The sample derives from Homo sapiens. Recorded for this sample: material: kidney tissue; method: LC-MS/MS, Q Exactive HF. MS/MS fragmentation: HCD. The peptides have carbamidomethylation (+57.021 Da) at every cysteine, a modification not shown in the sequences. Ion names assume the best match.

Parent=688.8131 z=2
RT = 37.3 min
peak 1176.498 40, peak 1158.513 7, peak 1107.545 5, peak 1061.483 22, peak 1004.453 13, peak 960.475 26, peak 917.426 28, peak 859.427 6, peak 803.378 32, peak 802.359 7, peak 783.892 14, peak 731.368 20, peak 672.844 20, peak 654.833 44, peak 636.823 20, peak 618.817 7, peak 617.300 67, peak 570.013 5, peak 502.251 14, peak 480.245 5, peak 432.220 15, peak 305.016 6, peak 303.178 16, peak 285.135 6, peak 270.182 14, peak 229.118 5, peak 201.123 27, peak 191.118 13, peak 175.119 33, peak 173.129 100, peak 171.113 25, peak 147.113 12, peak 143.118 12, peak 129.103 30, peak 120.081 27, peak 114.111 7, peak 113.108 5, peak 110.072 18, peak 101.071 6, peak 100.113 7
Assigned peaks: y1 +R 175.12; y2 +Q 303.18; y3 +E 432.22; y5 +GQ 617.30; y6 +W 803.38; y7 +N 917.43; y8 +S 1004.45; y9 +G 1061.48; y10 +D 1176.50; b2 +SL 201.12; a2 173.13; internal-LD 229.12; immonium Q 101.07
Candidates:
- SLDGSNWGQEQR: 0.99
Chemical formula: C56H85N19O22 | Error: -0.0 ppm | Intensity explained: 51% | Bonds covered: 9 of 11 | Protein's organism: Homo sapiens | Observed mass: 1375.612 Da